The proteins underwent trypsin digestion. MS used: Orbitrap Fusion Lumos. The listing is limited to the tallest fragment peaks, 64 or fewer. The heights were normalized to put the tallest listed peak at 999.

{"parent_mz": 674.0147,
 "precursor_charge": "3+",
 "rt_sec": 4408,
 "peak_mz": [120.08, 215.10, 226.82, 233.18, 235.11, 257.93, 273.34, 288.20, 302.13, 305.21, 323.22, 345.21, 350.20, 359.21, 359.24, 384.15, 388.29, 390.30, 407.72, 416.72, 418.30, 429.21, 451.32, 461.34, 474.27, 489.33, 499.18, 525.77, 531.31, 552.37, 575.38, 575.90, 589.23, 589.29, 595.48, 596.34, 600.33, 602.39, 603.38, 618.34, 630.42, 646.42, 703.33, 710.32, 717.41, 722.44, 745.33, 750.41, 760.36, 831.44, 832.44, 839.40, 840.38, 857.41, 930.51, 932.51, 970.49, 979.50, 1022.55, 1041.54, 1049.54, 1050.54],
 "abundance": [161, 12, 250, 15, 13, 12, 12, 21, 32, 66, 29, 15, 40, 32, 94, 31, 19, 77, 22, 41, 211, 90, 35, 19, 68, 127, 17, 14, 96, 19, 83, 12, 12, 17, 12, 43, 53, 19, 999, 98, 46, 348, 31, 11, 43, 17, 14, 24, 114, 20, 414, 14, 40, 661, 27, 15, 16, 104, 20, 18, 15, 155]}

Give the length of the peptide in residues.
It contains 16 residues.

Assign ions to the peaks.
288.20: y2
359.24: y3
474.27: y4
589.29: y5
703.33: y6
760.36: y7
857.41: y8
429.21: y8++
970.49: y9
1041.54: y10
531.31: b2
618.34: b3
717.41: b4
832.44: b5
979.50: b6
1050.54: b7
839.40: y8-H2O
840.38: y8-NH3
600.33: b3-H2O
1022.55: a7
215.10: VD internal
302.13: SVD internal
384.15: PGND internal
499.18: PGNDD internal
120.08: imm F
305.21: whole tag

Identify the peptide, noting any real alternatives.
[TMTpro]-PESVDFAIPGNDDAIR (almost certain, 99%)

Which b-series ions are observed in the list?
b2, b3, b4, b5, b6 and b7.

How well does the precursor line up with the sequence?
Calculation gives m/z 674.0151, hence an error of -0.5 ppm.

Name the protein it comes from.
Small ribosomal subunit protein uS2 (rpsB, Q6MGY6), residues 193 to 208.